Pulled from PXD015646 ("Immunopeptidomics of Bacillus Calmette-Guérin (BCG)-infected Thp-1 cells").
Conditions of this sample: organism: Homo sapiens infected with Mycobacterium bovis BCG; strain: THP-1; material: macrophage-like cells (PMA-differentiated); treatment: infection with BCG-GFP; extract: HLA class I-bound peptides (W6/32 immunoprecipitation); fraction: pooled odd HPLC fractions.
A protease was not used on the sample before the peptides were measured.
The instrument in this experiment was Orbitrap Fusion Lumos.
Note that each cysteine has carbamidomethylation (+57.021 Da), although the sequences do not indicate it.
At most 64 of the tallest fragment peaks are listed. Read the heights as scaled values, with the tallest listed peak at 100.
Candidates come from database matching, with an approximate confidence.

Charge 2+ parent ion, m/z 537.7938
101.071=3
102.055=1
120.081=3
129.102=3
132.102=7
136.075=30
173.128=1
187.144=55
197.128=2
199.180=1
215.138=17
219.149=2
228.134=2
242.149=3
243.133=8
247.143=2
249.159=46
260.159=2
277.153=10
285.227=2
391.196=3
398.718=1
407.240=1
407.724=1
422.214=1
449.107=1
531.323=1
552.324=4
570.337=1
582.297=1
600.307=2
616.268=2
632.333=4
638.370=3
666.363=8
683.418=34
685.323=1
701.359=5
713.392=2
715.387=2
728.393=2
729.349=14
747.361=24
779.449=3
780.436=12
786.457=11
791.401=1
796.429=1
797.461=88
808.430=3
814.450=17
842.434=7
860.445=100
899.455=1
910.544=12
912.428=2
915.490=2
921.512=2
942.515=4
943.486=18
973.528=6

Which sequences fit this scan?
TLLDRNTEL [0.99]

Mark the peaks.
102.055 (E immonium), 132.102 (y(1)), 187.144 (a(2)), 197.128 (b(2)-H2O), 215.138 (b(2)), 243.133 (y(2)-H2O), 398.718 (b(7)-H2O^2), 407.724 (b(7)^2), 422.214 (y(7)-NH3^2), 632.333 (y(5)), 713.392 (b(6)), 729.349 (y(6)-H2O), 747.361 (y(6)), 796.429 (b(7)-H2O), 842.434 (y(7)-H2O), 860.445 (y(7)), 915.490 (a(8)), 943.486 (b(8)), 973.528 (y(8))